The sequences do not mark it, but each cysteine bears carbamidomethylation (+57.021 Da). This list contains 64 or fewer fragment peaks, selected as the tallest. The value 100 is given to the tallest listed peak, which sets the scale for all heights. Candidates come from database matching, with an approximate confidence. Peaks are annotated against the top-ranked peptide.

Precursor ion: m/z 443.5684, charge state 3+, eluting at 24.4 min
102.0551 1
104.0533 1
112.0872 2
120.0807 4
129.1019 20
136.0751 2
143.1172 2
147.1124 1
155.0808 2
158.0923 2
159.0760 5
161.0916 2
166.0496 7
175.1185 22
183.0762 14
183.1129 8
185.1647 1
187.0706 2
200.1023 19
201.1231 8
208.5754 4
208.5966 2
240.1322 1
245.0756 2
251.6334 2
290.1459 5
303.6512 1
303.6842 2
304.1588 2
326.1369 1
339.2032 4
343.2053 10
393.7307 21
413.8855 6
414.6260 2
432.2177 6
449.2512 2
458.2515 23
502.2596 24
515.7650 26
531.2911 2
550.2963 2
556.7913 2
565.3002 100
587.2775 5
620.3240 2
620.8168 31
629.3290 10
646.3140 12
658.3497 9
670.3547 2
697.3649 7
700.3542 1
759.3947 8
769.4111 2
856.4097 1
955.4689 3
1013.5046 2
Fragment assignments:
175.1185: y_1 +R
304.1588: y_2 +E
531.2911: y_4 +QV
393.7307: y_6++ +VR
458.2515: y_7++ +E
515.7650: y_8++ +D
565.3002: y_9++ +V
629.3290: y_10++ +Q
200.1023: b_2 +AQ
158.0923: y_1-NH3
670.3547: y_5-NH3
449.2512: y_7-H2O++
1013.5046: y_8-NH3
556.7913: y_9-NH3++
620.3240: y_10-H2O++
620.8168: y_10-NH3++
183.0762: b_2-NH3
245.0756: int DE
102.0551: imm(E)
112.0872: imm(R-NH3)
Best candidate: AQVDEVRQVER
Match confidence: almost certain
Mods: none; Theoretical neutral mass: 1327.6844 Da; Share of listed intensity explained: 61%; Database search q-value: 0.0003; Neutral mass: 1327.683 Da

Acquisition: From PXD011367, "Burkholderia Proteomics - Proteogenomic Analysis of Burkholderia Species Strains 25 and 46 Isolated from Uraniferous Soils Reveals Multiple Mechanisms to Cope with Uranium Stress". The biological material was derived from Burkholderia sp. H5.7(2011). Recorded for this sample: strain: SRS-46; genome: SAMN08567954; material: cells; treatment: untreated (no uranium); dose: 0 µM uranium; time: 1 day; medium: 4 M medium with 0.04% yeast extract. The sample was digested using trypsin. Tandem mass spectra were obtained on Q Exactive.